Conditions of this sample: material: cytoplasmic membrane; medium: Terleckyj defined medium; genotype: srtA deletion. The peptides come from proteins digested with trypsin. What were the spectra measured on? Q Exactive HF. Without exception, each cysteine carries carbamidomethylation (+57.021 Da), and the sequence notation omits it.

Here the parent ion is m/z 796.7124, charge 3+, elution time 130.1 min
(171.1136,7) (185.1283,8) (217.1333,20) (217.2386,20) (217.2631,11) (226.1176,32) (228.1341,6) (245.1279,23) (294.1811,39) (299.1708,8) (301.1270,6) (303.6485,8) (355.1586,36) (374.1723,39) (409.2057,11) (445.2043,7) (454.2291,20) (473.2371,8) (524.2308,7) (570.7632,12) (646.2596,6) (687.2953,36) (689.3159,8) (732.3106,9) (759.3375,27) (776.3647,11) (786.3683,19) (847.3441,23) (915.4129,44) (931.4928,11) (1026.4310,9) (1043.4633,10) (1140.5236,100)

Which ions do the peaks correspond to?
294.1811 [y2+ +FK] | 409.2057 [y3+ +D] | 524.2308 [y4+ +D] | 687.2953 [y5+ +Y] | 786.3683 [y6+ +V] | 915.4129 [y7+ +E] | 1043.4633 [y8+ +Q] | 1140.5236 [y9+ +P] | 570.7632 [y9++] | 185.1283 [b2+ +AL] | 299.1708 [b3+ +N] | 776.3647 [b7+] | 1026.4310 [y8-NH3+] | 759.3375 [b7-NH3+] | 217.1333 [PF-CO internal] | 226.1176 [PQ internal] | 228.1341 [LN internal] | 245.1279 [PF internal] | 301.1270 [NW internal] | 355.1586 [PQE internal] | 374.1723 [PFE internal] | 445.2043 [APFE internal] | 454.2291 [EVPQ internal] | 473.2371 [PFEV internal]

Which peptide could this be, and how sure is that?
ALNWGYAPFEVPQEVYDDFK, 0.99

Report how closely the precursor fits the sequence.
Theory gives m/z 796.7109; the error is then +1.8 ppm.

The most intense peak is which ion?
The identity of the m/z 1140.5236 peak is y9+: the last 9 residues (PQEVYDDFK), charge 1+.

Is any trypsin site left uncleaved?
No missed sites.